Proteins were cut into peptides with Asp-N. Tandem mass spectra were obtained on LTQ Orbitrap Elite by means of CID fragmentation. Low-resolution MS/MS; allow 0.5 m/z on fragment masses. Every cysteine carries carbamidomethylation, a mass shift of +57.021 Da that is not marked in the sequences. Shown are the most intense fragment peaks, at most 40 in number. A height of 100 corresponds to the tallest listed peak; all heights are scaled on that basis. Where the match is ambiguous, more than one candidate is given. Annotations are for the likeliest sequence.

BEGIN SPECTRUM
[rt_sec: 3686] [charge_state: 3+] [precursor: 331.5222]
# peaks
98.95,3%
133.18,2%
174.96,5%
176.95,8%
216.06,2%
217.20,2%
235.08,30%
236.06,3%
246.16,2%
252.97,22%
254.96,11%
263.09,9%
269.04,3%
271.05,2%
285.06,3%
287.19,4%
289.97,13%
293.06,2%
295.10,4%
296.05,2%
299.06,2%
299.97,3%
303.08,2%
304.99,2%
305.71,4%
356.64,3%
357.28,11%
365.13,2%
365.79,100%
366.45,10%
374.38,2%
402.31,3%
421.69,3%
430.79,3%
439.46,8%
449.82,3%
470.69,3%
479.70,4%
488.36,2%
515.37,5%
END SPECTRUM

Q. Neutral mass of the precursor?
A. Mass (neutral) 991.545 Da, computed as (m/z − 1.00728) × 3.

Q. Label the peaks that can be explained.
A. 133.18 is y(1), 235.08 is a(2), 246.16 is y(2), 263.09 is b(2), 365.79 is y(6)++, 402.31 is y(3), 439.46 is y(7)++, 515.37 is y(4)

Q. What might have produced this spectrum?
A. DFSKLRIN
Probability correct: 99%
Alternative assignments: none close

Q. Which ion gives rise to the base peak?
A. The ion y(6)++ gives the peak at m/z 365.79; it corresponds to the last 6 residues (SKLRIN), charge 2+.

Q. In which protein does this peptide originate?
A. Uncharacterized helicase C694.02 (SPAC694.02, Q9P7T8), residues 429 to 436.

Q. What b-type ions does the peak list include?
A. b2.